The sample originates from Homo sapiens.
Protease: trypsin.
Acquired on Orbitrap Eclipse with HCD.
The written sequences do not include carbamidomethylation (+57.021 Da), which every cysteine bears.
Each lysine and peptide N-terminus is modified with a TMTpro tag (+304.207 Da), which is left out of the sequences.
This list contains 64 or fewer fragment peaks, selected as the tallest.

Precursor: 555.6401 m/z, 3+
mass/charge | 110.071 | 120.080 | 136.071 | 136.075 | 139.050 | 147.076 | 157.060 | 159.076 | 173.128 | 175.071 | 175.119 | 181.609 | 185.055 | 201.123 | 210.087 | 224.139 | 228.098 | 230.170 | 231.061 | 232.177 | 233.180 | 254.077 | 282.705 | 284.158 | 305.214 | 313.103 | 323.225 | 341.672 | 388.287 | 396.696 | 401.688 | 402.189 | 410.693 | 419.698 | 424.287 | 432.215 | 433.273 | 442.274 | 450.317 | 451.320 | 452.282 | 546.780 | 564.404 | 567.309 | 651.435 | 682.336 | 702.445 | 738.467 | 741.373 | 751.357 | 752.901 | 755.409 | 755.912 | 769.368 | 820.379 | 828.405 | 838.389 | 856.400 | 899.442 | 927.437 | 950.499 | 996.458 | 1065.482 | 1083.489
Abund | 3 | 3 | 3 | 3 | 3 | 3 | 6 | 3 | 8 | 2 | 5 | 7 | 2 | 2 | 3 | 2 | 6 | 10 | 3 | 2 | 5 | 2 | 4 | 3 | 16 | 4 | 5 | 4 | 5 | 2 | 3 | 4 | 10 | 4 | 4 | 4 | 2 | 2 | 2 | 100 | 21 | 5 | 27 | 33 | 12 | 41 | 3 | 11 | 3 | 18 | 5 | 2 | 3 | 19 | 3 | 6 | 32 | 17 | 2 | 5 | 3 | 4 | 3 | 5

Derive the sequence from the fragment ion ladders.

With a charge of 3+, the precursor at m/z 555.6401 amounts to 1663.898 Da as a neutral molecule.

y ladder as read from the C-terminus, with water plus a proton (19.018) as the base:
y1 451.320: +432.302 = K(+304.21)
y2 564.404: +113.084 = L/I
y3 651.435: +87.031 = S
y4 738.467: +87.032 = S
MH+ minus the last y ion: 926.44 = residues left unassigned

Series: b; read from: N-terminus; start: a proton (1.007):
b1 452.282: +451.275 = F with the terminal +304.21
b2 567.309: +115.027 = D
b3 682.336: +115.027 = D
b4 769.368: +87.032 = S
b5 856.400: +87.032 = S
b6 927.437: +71.037 = A

Result: FDDSSASSLK, 1663.891 Da (calculated). These steps cannot tell L from I.

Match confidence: 99%
Ion assignments: 120.080 (immonium F) | 147.076 (int. SS-CO) | 157.060 (int. SS-H2O) | 159.076 (int. SA) | 173.128 (int. SL-CO) | 175.071 (int. SS) | 201.123 (int. SL) | 231.061 (int. DD) | 282.705 (y(2)²⁺) | 305.214 (whole tag) | 424.287 (a(1)) | 451.320 (y(1)) | 452.282 (b(1)) | 564.404 (y(2)) | 567.309 (b(2)) | 651.435 (y(3)) | 682.336 (b(3)) | 738.467 (y(4)) | 741.373 (a(4)) | 751.357 (b(4)-H2O) | 769.368 (b(4)) | 828.405 (a(5)) | 838.389 (b(5)-H2O) | 856.400 (b(5)) | 899.442 (a(6)) | 927.437 (b(6)) | 996.458 (b(7)-H2O) | 1083.489 (b(8)-H2O)